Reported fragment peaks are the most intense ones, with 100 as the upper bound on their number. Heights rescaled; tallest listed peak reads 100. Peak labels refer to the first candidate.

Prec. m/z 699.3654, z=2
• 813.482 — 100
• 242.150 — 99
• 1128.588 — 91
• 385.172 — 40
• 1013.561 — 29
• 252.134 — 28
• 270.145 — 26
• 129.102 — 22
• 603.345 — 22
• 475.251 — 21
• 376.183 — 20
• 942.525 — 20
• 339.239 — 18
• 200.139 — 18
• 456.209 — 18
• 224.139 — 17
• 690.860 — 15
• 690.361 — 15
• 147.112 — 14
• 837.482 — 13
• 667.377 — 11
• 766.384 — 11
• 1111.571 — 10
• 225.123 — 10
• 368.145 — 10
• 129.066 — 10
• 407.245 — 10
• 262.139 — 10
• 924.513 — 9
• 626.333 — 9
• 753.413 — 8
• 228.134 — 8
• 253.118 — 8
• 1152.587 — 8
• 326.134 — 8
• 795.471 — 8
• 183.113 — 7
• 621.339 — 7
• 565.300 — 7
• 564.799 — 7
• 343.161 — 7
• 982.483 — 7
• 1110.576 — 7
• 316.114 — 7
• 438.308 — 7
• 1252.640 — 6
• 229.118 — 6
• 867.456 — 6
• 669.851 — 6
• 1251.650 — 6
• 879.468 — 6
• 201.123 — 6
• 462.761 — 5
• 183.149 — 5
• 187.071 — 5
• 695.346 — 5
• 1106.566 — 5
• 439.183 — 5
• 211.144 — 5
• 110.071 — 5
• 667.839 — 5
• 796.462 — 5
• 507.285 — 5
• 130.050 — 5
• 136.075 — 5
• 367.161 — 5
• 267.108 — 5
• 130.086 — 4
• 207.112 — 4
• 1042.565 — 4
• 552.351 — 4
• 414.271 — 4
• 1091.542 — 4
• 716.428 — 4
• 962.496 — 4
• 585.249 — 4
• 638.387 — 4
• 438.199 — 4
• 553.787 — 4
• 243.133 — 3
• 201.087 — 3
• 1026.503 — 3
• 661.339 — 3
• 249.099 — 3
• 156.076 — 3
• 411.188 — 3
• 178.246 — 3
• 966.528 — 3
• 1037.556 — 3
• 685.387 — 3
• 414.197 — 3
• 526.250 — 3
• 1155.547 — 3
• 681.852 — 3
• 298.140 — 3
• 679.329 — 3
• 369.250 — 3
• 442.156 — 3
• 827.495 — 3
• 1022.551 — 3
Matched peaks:
147.112: y1 +K
262.139: y2 +D
376.183: y3 +N
475.251: y4 +V
603.345: y5 +K
716.428: y6 +I
813.482: y7 +P
407.245: y7^2
942.525: y8 +E
1013.561: y9 +A
507.285: y9^2
1128.588: y10 +D
564.799: y10^2
621.339: y11^2 +I
270.145: b2 +(ac)-NI
385.172: b3 +D
456.209: b4 +A
585.249: b5 +E
1022.551: b9
129.102: y1-H2O
130.086: y1-NH3
795.471: y7-H2O
796.462: y7-NH3
924.513: y8-H2O
462.761: y8-H2O^2
1110.576: y10-H2O
1111.571: y10-NH3
252.134: b2-H2O
253.118: b2-NH3
367.161: b3-H2O
368.145: b3-NH3
438.199: b4-H2O
439.183: b4-NH3
129.066: a1
242.150: a2
690.361: p-H2O^2
690.860: p-NH3^2
183.149: int. PI-CO
187.071: int. DA
201.087: int. AE
201.123: int. ID-CO
211.144: int. PI
229.118: int. ID
298.140: int. AEP
316.114: int. DAE
339.239: int. PIK
438.308: int. PIKV
552.351: int. PIKVN
667.377: int. PIKVND
565.300: y10^2 13C
ID: (ac)-NIDAEPIKVNDK
Confidence: very weak, 30%
Measured neutral mass: 1396.716 Da

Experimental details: Sample source (organism): Prevotella intermedia ATCC 25611 = DSM 20706. Conditions of this sample: strain: ATCC 25611. The enzyme used for digestion was trypsin. Measured on Orbitrap Fusion Lumos.